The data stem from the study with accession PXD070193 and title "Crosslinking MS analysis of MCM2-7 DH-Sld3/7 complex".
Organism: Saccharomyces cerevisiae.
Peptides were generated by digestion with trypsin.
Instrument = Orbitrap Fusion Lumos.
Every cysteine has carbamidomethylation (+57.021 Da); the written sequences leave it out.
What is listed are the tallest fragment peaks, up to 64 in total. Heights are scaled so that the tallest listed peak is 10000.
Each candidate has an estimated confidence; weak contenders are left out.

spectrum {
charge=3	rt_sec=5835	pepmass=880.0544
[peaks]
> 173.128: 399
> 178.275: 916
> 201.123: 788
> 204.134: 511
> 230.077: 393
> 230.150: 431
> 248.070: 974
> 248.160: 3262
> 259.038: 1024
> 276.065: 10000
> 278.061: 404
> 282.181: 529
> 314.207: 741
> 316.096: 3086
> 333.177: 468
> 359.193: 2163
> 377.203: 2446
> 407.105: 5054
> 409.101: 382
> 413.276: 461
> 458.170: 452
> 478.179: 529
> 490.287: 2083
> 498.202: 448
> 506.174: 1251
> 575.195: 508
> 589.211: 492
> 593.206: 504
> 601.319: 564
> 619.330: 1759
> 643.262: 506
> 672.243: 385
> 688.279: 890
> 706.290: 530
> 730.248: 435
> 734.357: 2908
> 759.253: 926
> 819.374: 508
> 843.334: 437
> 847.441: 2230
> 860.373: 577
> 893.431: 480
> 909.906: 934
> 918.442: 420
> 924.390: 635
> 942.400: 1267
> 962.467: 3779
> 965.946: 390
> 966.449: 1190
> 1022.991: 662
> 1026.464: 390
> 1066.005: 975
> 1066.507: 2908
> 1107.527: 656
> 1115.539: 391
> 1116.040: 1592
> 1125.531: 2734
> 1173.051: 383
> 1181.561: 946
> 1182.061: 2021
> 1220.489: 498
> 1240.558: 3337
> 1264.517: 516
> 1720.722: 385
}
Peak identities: 248.16 y2 +TK | 377.20 y3 +E | 490.29 y4 +I | 619.33 y5 +E | 734.36 y6 +D | 847.44 y7 +L | 962.47 y8 +D | 1125.53 y9 +Y | 1240.56 y10 +D | 1720.72 y14 | 276.07 b2 +DC | 407.11 b3 +M | 506.17 b4 +V | 593.21 b5 +S | 706.29 b6 +L | 819.37 b7 +I | 918.44 b8 +V | 230.15 y2-H2O | 359.19 y3-H2O | 601.32 y5-H2O | 1107.53 y9-H2O | 1173.05 y20-H2O²⁺ | 575.20 b5-H2O | 688.28 b6-H2O | 248.07 a2 | 478.18 a4 | 173.13 int. SL-CO | 201.12 int. SL | 314.21 int. SLI | 413.28 int. VSLI
Peptide: DCMVSLIVDNNLDYDLDEIETK and an aluminium ion in place of three protons (+23.958 Da), position not fixed by the fragments
Certainty: high, 90%
Source protein: DNA replication licensing factor MCM4 (MCM4, P30665)
Residues: 278-299
Taxon: Saccharomyces cerevisiae
Observed mass: 2637.141 Da